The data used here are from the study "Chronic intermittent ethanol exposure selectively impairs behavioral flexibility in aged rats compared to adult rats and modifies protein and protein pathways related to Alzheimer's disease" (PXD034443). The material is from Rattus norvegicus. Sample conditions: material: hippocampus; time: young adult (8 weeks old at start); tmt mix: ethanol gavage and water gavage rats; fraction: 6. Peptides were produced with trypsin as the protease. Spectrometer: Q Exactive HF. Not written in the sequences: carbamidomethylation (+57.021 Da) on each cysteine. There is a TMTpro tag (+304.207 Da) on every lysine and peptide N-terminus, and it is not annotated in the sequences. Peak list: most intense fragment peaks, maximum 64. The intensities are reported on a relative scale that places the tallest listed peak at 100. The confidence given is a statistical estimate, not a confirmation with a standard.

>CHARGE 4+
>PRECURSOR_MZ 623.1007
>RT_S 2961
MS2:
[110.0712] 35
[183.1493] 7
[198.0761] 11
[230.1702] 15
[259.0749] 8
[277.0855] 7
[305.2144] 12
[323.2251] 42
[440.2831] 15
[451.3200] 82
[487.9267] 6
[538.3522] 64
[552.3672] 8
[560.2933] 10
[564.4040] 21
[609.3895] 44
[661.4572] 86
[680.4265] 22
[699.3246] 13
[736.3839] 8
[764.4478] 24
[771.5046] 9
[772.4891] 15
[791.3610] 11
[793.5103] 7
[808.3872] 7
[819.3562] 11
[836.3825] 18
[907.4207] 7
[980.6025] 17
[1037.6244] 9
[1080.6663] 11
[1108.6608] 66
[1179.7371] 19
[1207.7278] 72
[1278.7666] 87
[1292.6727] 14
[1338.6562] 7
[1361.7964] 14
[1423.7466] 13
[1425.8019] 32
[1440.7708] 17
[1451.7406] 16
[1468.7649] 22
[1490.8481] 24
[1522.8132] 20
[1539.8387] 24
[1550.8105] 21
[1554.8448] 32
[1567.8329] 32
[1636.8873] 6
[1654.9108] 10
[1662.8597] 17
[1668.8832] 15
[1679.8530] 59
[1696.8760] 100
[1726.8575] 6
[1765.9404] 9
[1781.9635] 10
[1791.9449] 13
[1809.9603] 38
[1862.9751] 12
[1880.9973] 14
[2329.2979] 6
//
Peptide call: QGMRPEHAGSLVELAASK, highly likely, 90%
Calculated monoisotopic mass: 2488.3717 Da | Mass error: +0.8 ppm | Share of listed intensity explained: 50% | Bonds covered: 8 of 17 | Measured neutral mass: 2488.374 Da | Residues the ladder does not order: Q1-A8, G9-L11
Identified fragments:
y1 451.3200
y2 538.3522
y3 609.3895
y4 680.4265
y5 793.5103
y10 1278.7666
b11 1468.7649
b12 1567.8329
b13 1696.8760
b14 1809.9603
b15 1880.9973
b10-17 1338.6562
b11-17 1451.7406
b12-17 1550.8105
b13-17 1679.8530
b14-18 1791.9449
b15-18 1862.9751
a11 1440.7708
a12 1539.8387
a13 1668.8832
a14 1781.9635
imm H 110.0712
intact tag 305.2144